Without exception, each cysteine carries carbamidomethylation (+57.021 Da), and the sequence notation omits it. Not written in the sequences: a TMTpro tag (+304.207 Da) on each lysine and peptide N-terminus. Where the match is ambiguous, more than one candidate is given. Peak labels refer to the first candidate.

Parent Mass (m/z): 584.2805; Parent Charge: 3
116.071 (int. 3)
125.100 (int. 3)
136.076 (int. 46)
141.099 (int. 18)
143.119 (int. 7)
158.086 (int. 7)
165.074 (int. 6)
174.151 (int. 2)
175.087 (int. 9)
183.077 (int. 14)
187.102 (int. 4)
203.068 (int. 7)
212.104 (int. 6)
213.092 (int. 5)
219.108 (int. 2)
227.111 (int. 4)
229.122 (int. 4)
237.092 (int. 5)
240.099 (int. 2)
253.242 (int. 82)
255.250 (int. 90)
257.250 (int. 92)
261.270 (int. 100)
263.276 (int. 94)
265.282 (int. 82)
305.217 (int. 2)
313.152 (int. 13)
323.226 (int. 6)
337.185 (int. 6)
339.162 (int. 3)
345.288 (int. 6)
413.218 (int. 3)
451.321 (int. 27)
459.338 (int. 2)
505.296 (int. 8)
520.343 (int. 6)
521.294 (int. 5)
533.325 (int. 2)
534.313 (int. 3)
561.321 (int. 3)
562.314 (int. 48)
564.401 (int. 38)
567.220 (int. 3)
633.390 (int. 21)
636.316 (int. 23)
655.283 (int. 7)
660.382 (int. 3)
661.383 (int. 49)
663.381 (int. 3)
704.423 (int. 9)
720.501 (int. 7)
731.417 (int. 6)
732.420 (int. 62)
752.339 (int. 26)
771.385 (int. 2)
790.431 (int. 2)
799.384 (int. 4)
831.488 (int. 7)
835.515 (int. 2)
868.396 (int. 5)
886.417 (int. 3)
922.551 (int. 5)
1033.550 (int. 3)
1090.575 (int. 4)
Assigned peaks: 655.283 [y5], 752.339 [y6], 521.294 [b2], 636.316 [b3], 799.384 [b4], 886.417 [b5], 567.220 [y4-NH3], 868.396 [b5-H2O], 771.385 [a4], 136.076 [Imm-Y], 305.217 [tag ion]
ID: SEDYSLPAYMDR (high)
Formula: C70[13C]7H116N16[15N]2O26S
Intensity explained: 11%
Bonds covered: 6 of 11
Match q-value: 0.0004
Protein: Cytochrome c oxidase subunit 4 (LOC100770670, G3GRW1)
Measured neutral mass: 1749.820 Da
Residues the ladder does not order: S1-E2, A8-R12

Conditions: The sample comes from Cricetulus griseus. Recorded for this sample: run type: fraction series; strain: CHO-K1 GS; material: cells; extract: tryptic peptides, high pH reversed-phase fraction; fraction: fraction 1. Cleavage enzyme: trypsin. Instrument used: timsTOF Pro.